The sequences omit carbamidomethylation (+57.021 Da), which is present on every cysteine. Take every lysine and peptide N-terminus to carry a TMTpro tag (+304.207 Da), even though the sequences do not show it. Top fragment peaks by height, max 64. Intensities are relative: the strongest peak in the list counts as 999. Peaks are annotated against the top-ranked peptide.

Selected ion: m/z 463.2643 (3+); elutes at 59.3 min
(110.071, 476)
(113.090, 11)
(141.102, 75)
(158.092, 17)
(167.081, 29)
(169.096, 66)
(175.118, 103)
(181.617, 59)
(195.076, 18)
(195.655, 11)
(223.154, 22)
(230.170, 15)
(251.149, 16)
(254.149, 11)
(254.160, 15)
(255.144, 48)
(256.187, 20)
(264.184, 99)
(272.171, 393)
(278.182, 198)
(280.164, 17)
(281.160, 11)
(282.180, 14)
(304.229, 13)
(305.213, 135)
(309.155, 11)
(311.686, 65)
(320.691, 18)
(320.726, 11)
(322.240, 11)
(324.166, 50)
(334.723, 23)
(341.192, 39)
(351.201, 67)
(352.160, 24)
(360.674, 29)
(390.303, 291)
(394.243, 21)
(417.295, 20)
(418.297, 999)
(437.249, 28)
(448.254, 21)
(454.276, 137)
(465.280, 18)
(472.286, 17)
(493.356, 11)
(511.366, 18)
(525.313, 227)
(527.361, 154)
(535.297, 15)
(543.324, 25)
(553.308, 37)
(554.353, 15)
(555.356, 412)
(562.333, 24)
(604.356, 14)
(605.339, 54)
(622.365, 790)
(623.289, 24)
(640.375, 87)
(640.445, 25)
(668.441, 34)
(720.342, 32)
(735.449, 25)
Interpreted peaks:
175.118,y1
272.171,y2
623.289,y5
720.342,y6
360.674,y6^2
324.166,y8^3
418.297,b1
555.356,b2
278.182,b2^2
668.441,b3
334.723,b3^2
158.092,y1-NH3
254.160,y2-H2O
255.144,y2-NH3
341.192,y3-H3PO4
454.276,y4-H3PO4
525.313,y5-H3PO4
622.365,y6-H3PO4
311.686,y6-H3PO4^2
352.160,y6-NH3^2
735.449,y7-H3PO4
390.303,a1
527.361,a2
640.445,a3
141.102,internal PA-CO
169.096,internal PA
223.154,internal HL-CO
251.149,internal HL
282.180,internal LPA
110.071,imm H
305.213,whole tag
Candidates:
  IHLPALS[Phospho]PR (very strong, 99%)
Modified residues: phosphorylation on S7
Theoretical neutral mass: 1386.7709 Da
Precursor error: +0.1 ppm
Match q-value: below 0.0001
From protein: Isoform 2 of Zinc finger protein GLIS3 (GLIS3, Q8NEA6-2)
Order not shown by the fragments: A5-S7

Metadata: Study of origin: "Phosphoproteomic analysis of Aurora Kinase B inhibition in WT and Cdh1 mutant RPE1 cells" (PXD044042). The sample was taken from Homo sapiens. Experimental condition: strain: RPE1; material: cells; tmt mix: wild type and Cdh1 mutant, barasertib and untreated. enzyme=trypsin. Run on Orbitrap Eclipse, fragmented with HCD.